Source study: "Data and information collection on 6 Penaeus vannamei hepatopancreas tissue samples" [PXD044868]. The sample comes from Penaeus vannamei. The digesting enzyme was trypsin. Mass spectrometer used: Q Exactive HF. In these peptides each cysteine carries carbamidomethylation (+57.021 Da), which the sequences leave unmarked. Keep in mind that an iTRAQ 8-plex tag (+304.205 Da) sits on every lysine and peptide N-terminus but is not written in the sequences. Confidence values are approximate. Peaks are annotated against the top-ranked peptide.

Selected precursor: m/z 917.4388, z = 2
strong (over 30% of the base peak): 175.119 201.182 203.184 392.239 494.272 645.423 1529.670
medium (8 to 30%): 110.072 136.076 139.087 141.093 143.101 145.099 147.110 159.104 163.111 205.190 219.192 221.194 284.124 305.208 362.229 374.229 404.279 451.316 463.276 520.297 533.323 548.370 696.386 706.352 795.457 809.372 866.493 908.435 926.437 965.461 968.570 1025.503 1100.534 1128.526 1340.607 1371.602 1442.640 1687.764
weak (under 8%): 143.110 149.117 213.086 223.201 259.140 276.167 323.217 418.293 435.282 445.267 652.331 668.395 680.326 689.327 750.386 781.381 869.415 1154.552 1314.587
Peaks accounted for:
y1	175.12
y2	276.17
y4	494.27
y6	706.35
y7	869.42
y8	926.44
y9	1025.50
y10	1154.55
y11	1314.59
y12	1371.60
y13	1442.64
b1	392.24
b2	463.28
b3	520.30
b4	680.33
b5	809.37
b6	908.44
b7	965.46
b8	1128.53
b10	1340.61
y2-NH3	259.14
y6-NH3	689.33
b2-H2O	445.27
a2	435.28
a5	781.38
a8	1100.53
internal-PD	213.09
internal-PDA	284.12
imm Y	136.08
Match: SAGCEVGYPDAFTR
Confidence: 99%
Not ruled out: none in contention
Modifications: only the fixed ones
Elemental formula: C72[13C]7H120N21[15N]O26S
Monoisotopic mass: 1832.8670 Da
Precursor error: -2.2 ppm
Backbone bonds with an ion: 11 of 13
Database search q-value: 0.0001
From protein: Chymotrypsin BII (P36178)
Protein positions: 242-255
Organism: Penaeus vannamei
Order not shown by the fragments: P9-D10, A11-F12